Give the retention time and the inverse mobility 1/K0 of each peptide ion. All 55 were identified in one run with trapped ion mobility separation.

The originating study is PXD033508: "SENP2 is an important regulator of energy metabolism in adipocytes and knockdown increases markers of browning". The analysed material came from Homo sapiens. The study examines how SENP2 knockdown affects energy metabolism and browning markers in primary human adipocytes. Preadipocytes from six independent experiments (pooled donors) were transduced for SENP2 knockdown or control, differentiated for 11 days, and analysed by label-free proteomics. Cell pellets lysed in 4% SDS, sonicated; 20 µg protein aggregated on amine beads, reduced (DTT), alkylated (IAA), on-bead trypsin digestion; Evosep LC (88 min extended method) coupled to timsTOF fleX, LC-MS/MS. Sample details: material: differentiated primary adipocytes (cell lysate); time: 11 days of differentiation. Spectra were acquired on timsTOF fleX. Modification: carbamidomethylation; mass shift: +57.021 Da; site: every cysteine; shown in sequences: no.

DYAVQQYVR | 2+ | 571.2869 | 24.0 min | 0.882
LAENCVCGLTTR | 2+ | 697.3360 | 17.6 min | 0.939
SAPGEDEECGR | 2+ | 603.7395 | 4.5 min | 0.842
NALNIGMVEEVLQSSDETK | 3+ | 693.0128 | 71.1 min | 0.909
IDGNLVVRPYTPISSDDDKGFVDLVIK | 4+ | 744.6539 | 57.5 min | 0.983
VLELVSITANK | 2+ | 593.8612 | 39.6 min | 0.907
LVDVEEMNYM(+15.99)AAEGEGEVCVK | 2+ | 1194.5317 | 40.2 min | 1.217
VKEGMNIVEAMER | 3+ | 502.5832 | 33.2 min | 0.767
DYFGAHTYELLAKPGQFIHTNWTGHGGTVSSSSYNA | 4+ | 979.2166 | 56.8 min | 1.054
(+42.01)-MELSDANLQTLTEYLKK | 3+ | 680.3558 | 78.6 min | 0.898
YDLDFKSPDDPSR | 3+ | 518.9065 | 25.7 min | 0.802
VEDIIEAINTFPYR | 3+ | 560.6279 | 71.0 min | 0.832
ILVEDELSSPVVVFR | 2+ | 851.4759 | 59.6 min | 1.072
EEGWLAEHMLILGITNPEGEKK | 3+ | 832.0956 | 63.0 min | 1.036
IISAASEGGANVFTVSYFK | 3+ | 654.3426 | 54.8 min | 0.922
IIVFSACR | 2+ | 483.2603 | 27.5 min | 0.793
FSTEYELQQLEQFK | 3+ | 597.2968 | 58.9 min | 0.847
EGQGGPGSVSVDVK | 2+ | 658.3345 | 9.4 min | 0.926
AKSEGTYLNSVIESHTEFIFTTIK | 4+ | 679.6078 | 68.1 min | 0.895
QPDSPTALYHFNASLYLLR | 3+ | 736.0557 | 62.0 min | 0.970
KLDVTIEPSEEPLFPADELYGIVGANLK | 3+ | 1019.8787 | 79.1 min | 1.022
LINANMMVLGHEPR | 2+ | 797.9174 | 34.8 min | 1.120
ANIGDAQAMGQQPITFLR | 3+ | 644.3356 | 48.2 min | 0.861
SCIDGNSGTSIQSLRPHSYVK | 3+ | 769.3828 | 20.2 min | 0.950
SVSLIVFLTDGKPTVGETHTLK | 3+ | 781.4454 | 55.5 min | 1.039
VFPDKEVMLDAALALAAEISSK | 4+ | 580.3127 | 80.2 min | 0.878
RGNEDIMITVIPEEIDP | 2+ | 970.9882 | 61.6 min | 1.120
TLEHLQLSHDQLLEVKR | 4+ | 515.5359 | 26.7 min | 0.779
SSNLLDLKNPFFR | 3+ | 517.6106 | 56.9 min | 0.768
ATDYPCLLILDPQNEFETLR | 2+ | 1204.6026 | 78.8 min | 1.263
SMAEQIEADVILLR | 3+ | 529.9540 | 75.6 min | 0.790
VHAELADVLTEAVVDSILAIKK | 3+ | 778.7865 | 80.5 min | 1.015
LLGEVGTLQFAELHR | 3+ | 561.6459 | 47.8 min | 0.815
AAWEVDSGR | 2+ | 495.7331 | 12.7 min | 0.791
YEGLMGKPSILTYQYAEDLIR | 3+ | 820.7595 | 65.8 min | 0.920
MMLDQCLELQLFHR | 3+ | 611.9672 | 62.7 min | 0.848
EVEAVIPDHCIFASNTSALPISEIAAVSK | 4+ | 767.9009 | 65.1 min | 0.952
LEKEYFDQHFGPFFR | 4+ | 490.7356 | 47.7 min | 0.804
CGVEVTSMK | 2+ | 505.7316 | 7.8 min | 0.809
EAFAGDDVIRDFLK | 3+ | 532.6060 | 61.9 min | 0.804
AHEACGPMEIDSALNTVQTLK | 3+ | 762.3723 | 48.4 min | 0.919
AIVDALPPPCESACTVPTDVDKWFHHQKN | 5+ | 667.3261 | 50.1 min | 0.892
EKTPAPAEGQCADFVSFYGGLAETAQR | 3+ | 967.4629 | 52.5 min | 1.003
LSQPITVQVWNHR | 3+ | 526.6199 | 32.3 min | 0.793
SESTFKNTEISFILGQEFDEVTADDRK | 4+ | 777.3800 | 70.4 min | 0.952
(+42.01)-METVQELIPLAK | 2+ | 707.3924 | 79.1 min | 0.987
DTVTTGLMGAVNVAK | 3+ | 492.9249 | 40.6 min | 0.797
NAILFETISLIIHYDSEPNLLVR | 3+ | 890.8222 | 80.8 min | 0.975
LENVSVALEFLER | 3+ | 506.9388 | 71.2 min | 0.809
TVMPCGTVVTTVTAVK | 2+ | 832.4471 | 35.4 min | 1.068
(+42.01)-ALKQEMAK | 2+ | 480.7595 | 7.5 min | 0.843
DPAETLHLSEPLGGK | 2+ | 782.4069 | 31.2 min | 1.040
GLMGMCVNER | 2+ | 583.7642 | 25.2 min | 0.898
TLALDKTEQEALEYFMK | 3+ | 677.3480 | 71.7 min | 0.906
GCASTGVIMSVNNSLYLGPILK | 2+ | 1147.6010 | 67.7 min | 1.217